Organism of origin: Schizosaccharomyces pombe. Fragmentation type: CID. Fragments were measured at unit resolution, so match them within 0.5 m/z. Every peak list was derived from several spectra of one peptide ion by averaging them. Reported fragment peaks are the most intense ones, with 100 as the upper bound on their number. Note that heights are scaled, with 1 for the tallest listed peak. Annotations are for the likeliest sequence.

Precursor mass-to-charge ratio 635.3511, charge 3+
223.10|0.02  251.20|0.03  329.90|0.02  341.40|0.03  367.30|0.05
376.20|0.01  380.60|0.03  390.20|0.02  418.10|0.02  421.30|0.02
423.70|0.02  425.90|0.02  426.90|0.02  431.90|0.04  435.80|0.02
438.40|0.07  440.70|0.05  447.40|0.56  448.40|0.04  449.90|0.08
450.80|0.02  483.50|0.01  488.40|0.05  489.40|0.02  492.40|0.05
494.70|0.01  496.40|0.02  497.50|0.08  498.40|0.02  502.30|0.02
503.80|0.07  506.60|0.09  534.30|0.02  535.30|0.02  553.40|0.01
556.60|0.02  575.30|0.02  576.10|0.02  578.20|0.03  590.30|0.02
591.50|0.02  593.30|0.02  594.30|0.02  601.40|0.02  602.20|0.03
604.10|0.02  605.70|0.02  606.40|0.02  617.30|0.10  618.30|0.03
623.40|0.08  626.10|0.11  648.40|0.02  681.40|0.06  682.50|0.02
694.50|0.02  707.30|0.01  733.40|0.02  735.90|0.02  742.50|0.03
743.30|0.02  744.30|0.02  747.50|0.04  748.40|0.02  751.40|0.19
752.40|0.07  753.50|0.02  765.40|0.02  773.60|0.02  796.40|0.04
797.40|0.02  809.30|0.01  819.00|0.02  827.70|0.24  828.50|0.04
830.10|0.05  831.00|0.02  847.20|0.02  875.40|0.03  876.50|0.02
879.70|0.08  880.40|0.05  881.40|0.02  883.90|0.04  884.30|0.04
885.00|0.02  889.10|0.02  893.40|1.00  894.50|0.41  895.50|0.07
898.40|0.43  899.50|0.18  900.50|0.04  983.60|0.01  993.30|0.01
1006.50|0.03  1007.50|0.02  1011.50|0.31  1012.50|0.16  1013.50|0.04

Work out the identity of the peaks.
y4	496.40
y6	681.40
y7	796.40
y8	893.40
y8(2+)	447.40
y9	1006.50
y9(2+)	503.80
y14(2+)	742.50
y16(2+)	827.70
b2	251.20
b5	492.40
b6	593.30
b8	751.40
b9	898.40
b9(2+)	449.90
b10	1011.50
b10(2+)	506.60
b16(2+)	830.10
b9-H2O	880.40
b10-H2O(2+)	497.50
y6 13C	682.50
b8 13C	752.40
y7 13C	797.40
b9-H2O 13C	881.40
y8 13C	894.50
b9 13C	899.50
y9 13C	1007.50
b10 13C	1012.50

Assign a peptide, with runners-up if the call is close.
HIGIATTGFIPDGQHIVK [99%]